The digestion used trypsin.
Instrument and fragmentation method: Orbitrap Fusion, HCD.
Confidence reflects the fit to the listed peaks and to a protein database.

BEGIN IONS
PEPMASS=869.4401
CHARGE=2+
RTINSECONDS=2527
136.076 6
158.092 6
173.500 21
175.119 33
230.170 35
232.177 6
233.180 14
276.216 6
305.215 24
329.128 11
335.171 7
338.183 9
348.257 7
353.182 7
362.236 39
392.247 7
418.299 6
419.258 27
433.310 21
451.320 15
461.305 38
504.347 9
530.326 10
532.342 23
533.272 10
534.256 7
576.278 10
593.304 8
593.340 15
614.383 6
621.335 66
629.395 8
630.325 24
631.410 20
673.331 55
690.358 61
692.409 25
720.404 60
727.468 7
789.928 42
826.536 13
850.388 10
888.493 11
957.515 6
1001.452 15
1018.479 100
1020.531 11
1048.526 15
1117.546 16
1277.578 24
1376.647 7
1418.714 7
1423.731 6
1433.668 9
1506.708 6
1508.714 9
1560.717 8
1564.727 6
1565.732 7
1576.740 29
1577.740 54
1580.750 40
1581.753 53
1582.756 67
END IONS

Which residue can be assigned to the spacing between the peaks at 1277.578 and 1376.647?
It works out to 99.069, which fits valine (V) (residue mass 99.068).

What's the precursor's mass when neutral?
1736.866 Da = 2 × (m/z − 1.00728).

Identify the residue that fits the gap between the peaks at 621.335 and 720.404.
With a residue mass of 99.068, valine (V) matches the gap of 99.069.

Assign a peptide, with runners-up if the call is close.
  (tmtpro)-GVC(cam)VPAC(cam)PPGTYR - high, 99%

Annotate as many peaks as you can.
136.076 (imm Y), 158.092 (y1-NH3+), 175.119 (y1+), 305.215 (tag ion), 329.128 (internal PAC(cam)), 338.183 (y2+), 353.182 (internal PPGT), 362.236 (b1+), 433.310 (a2+), 461.305 (b2+), 576.278 (y5-NH3+), 593.304 (y5+), 593.340 (a3+), 621.335 (b3+), 673.331 (y6-NH3+), 690.358 (y6+), 692.409 (a4+), 720.404 (b4+), 850.388 (y7+), 888.493 (b6+), 1001.452 (y9-NH3+), 1018.479 (y9+), 1020.531 (a7+), 1048.526 (b7+), 1117.546 (y10+), 1277.578 (y11+), 1376.647 (y12+)

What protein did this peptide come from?
Insulin-like growth factor 1 receptor (Igf1r, P24062), residues 258 to 270.

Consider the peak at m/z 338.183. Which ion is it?
The ion at m/z 338.183 is y2+, corresponding to the last 2 residues (YR), charge 1+.

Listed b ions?
b1, b2, b3, b4, b6 and b7.

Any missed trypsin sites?
Missed cleavages: none.